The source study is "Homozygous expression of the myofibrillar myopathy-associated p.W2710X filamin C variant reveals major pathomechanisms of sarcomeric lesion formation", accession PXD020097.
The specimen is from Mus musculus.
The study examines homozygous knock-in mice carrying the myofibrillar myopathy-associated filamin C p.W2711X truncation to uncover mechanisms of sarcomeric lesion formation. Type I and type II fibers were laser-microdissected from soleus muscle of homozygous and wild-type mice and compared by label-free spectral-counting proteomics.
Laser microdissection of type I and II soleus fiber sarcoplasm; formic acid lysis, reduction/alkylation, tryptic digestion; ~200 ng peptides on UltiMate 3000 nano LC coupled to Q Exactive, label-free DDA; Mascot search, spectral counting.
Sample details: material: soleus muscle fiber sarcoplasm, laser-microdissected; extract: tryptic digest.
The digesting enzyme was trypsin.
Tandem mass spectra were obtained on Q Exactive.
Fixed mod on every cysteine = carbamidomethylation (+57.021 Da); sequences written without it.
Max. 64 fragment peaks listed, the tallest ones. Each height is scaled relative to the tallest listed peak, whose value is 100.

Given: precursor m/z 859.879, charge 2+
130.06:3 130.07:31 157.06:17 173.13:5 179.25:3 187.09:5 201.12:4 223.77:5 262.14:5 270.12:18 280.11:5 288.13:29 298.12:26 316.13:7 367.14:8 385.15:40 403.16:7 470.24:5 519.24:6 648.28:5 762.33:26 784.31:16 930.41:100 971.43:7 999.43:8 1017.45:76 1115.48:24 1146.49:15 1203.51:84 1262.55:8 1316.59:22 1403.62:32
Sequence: EWSLGESPAGGEEQDK [firm, 99%]
Elemental formula: C72H107N19O30
Backbone bonds with an ion: 10 of 15
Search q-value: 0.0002
Source protein: Myosin-binding protein C, slow-type (Mybpc1, A0A571BEN1)
Location: 21-36
Neutral mass: 1717.743 Da
Residues whose order the peaks leave open: E1-W2, P8-A9, E13-Q14, D15-K16
Peak identities: 930.41 (y9+), 1203.51 (y12+), 1017.45 (y10+), 385.15 (b3-H2O+), 1403.62 (y14+), 288.13 (a2+), 298.12 (b2-H2O+), 762.33 (y7+), 1316.59 (y13+), 1146.49 (y11+), 999.43 (y10-H2O+), 403.16 (b3+), 316.13 (b2+), 519.24 (y4+), 262.14 (y2+), 648.28 (y5+), 173.13 (int. SL-CO), 201.12 (int. SL)